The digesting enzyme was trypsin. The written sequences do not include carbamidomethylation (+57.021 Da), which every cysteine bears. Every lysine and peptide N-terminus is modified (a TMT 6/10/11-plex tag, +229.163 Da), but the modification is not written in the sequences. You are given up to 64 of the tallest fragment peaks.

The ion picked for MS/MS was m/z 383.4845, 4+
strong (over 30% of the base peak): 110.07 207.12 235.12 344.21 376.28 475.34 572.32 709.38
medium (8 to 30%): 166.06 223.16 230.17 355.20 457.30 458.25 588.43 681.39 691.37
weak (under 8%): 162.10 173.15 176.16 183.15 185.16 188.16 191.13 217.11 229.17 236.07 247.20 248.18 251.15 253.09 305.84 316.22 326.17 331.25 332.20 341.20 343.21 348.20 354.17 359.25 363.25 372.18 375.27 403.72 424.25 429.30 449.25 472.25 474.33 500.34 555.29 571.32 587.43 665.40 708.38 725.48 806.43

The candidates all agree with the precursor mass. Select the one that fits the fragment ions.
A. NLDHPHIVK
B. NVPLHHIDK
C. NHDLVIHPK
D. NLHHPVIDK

NLDHPHIVK, option A.

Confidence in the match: high
Interpreted peaks:
* 110.07 = imm. H
* 207.12 = HP-CO internal
* 223.16 = HI-CO internal
* 230.17 = intact tag
* 235.12 = HP internal
* 251.15 = HI internal
* 253.09 = DH internal
* 316.22 = a1
* 344.21 = b1
* 348.20 = PHI internal
* 355.20 = b4²⁺
* 359.25 = y1-NH3
* 363.25 = y4²⁺
* 372.18 = HPH internal
* 376.28 = y1
* 403.72 = b5²⁺
* 429.30 = a2
* 457.30 = b2
* 472.25 = b6²⁺
* 475.34 = y2
* 572.32 = b3
* 588.43 = y3
* 681.39 = a4
* 691.37 = b4-H2O
* 709.38 = b4
* 725.48 = y4
* 806.43 = b5